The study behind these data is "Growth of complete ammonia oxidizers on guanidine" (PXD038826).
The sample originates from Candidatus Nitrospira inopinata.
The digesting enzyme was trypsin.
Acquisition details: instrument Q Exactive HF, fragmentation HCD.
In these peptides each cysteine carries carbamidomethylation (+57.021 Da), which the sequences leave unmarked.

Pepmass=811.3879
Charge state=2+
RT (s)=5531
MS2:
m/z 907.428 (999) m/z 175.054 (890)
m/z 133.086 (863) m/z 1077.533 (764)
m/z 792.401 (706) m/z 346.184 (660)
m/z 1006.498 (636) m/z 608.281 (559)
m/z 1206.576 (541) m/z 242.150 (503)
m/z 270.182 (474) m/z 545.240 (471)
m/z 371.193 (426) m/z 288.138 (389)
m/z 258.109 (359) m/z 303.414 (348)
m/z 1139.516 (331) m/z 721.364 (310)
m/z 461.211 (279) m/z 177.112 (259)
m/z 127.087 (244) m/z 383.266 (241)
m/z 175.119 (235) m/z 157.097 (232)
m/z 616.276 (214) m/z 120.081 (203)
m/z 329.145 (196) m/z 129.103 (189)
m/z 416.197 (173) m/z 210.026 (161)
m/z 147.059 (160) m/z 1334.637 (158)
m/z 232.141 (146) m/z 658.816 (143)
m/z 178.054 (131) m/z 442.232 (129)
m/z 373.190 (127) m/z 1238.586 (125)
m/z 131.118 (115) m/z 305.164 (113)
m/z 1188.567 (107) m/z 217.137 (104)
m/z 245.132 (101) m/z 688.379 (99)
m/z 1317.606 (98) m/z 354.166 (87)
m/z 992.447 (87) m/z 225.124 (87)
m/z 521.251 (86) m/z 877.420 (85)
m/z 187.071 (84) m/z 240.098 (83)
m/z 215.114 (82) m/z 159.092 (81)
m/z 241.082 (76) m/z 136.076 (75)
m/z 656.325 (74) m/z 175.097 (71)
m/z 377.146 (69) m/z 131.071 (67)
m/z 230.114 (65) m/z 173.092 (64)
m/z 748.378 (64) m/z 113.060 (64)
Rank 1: (+43.01)-MLQEAVDALFDNGR
Confidence: fairly confident, 90%
Alternatives: -
Modifications: carbamylation on the N-terminus
Elemental formula: C68H108N20O24S
Theoretical neutral mass: 1620.7566 Da
Explained intensity: 67%
Bond coverage: 13 of 13
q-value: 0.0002
Protein: DNA-directed RNA polymerase subunit beta' (rpoC, A0A0S4KU45)
Position in protein: 299-312
Species: Candidatus Nitrospira
Observed mass: 1620.761 Da
Stretches of unproven order: none
Peak assignments: 175.119: y1, 232.141: y2, 346.184: y3, 461.211: y4, 608.281: y5, 721.364: y6, 792.401: y7, 907.428: y8, 1006.498: y9, 1077.533: y10, 1206.576: y11, 1334.637: y12, 175.054: b1, 288.138: b2, 416.197: b3, 545.240: b4, 616.276: b5, 215.114: y2-NH3, 1188.567: y11-H2O, 1317.606: y12-NH3, 658.816: y12-H2O++, 147.059: a1, 187.071: internal DA, 230.114: internal QE-CO, 240.098: internal QE-H2O, 242.150: internal LQ, 258.109: internal QE, 329.145: internal QEA, 371.193: internal LQE, 377.146: internal FDN, 442.232: internal LQEA, 120.081: immonium F